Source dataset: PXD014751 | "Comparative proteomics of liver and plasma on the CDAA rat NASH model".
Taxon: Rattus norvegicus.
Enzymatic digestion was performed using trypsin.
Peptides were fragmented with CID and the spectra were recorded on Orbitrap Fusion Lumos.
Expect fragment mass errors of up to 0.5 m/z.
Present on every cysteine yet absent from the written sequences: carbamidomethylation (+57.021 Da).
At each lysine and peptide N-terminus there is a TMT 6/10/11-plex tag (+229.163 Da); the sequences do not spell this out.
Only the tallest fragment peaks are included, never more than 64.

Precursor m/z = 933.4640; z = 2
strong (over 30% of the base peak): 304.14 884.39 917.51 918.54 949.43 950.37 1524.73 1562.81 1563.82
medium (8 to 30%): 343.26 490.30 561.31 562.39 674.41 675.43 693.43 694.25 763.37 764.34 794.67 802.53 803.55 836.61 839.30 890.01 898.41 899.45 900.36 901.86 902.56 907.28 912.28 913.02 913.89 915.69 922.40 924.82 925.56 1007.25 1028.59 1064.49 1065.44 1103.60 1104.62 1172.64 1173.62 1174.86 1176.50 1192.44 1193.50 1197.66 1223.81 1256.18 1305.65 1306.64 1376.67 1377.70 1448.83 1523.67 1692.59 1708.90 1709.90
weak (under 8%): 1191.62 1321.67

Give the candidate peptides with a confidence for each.
IFALQDWSQEDER (99%)

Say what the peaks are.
{"y2": 304.14, "b1": 343.26, "b2": 490.30, "b3": 561.31, "b4": 674.41, "b4 13C": 675.43, "y6": 763.37, "b5": 802.53, "b6": 917.51, "y7": 949.43, "y8": 1064.49, "b7": 1103.60, "b8-H2O": 1172.64, "b8-NH3": 1173.62, "y9": 1192.44, "y10": 1305.65, "y11": 1376.67, "y12": 1523.67, "b11": 1562.81}

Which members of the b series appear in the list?
b1, b2, b3, b4, b5, b6, b7 and b11.